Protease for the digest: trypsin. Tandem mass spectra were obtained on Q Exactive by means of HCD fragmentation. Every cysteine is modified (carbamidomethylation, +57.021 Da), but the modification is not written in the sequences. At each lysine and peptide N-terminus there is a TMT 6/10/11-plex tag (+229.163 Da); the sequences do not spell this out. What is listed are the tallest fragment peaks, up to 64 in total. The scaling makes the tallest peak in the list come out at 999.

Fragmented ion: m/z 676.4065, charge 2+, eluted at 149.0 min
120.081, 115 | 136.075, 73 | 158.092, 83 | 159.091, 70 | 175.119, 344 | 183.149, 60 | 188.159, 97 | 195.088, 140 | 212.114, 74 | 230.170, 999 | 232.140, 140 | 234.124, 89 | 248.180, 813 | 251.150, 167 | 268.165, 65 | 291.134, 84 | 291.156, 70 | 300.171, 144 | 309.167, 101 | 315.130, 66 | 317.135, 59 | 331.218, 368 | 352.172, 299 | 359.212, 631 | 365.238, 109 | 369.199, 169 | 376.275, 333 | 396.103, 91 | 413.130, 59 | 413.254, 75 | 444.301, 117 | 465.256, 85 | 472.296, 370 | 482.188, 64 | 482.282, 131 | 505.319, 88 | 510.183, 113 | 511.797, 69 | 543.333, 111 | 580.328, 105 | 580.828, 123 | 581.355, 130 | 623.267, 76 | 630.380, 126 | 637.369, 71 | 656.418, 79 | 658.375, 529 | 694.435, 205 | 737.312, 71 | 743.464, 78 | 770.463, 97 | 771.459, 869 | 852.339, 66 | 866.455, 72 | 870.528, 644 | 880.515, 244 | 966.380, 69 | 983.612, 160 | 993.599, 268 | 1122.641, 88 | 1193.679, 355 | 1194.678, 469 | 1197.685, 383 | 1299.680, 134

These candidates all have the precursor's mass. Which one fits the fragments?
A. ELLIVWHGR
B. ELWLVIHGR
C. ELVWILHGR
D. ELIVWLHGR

Pick B, ELWLVIHGR. In terms of matched b and y ions, the counts are 8 for A, 14 for B, 10 for C and 10 for D.

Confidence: almost certain, 99%
Fragment annotation: 158.092 [y1-NH3], 159.091 [imm W], 175.119 [y1], 195.088 [internal-HG], 230.170 [cleaved tag], 232.140 [y2], 251.150 [internal-IH], 300.171 [internal-LW], 331.218 [a1], 352.172 [y3-NH3], 359.212 [b1], 369.199 [y3], 413.254 [internal-LWL], 444.301 [a2], 465.256 [y4-NH3], 472.296 [b2], 482.282 [y4], 581.355 [y5], 630.380 [a3], 658.375 [b3], 694.435 [y6], 743.464 [a4], 771.459 [b4], 870.528 [b5], 880.515 [y7], 983.612 [b6], 993.599 [y8]